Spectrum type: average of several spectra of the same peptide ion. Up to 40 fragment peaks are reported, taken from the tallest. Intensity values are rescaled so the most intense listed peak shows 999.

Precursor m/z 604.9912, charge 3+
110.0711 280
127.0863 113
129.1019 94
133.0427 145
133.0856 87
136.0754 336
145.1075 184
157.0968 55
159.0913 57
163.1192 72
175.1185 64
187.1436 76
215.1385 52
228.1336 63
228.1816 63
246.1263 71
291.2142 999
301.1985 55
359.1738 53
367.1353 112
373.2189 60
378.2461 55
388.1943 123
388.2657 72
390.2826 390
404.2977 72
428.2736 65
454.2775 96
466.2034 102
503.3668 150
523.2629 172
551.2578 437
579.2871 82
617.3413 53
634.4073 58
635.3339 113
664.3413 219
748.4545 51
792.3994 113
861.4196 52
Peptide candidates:
1. [+144.1021]-ENYLQC[+57.0215]LNMLVK[+144.1021] 99%
Chemical formula: C74[13C]6H133N19[15N]2O22S2
Stretches of unproven order: E1-N2, C6-L7
Assigned peaks:
133.0427 → imm. C(cam)
136.0754 → imm. Y
145.1075 → cleaved tag
228.1336 → int LN
291.2142 → y1
359.1738 → int LNM
388.1943 → b2
390.2826 → y2
503.3668 → y3
523.2629 → a3
551.2578 → b3
634.4073 → y4
664.3413 → b4
748.4545 → y5
792.3994 → b5

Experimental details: The sample was sourced from Plasmodium falciparum. Precursors were fragmented using HCD.